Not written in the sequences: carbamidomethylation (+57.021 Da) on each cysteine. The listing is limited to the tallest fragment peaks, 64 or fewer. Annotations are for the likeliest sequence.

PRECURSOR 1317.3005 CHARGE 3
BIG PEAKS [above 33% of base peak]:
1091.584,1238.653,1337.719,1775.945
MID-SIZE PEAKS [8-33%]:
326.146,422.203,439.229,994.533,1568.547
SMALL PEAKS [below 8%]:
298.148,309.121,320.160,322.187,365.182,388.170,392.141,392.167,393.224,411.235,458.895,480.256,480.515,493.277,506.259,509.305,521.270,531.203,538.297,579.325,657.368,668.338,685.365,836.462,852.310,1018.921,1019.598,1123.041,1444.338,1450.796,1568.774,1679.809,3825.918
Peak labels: y2 +FR = 322.19; y3 +A = 393.22; y4 +S = 480.26; y5 +V = 579.33; y8 +GSI = 836.46; y10 +GT = 994.53; y11 +P = 1091.58; y12 +F = 1238.65; y13 +V = 1337.72; y14 +I = 1450.80; y18 = 1775.95; b5 = 506.26; internal PGGN = 326.15; internal PGGNI = 439.23; internal PGGNIV = 538.30
Best candidate: GTAYINNGACFYATNEDAQLPGGNIVFPGTGSIVSAFR
Posterior probability: 0.90
Next best: none close
Elemental formula: C175H261N47O56S
Theoretical neutral mass: 3948.8741 Da
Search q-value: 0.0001
Neutral mass: 3948.880 Da
Order taken from the database: G1-I5, N6-L20, P21-N24, G29-T30, G31-I33, F37-R38

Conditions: The sample material stems from Schistosoma mansoni. Sample details: material: esophageal fragment; time: adult, 45 days after mouse infection. The digestion used trypsin.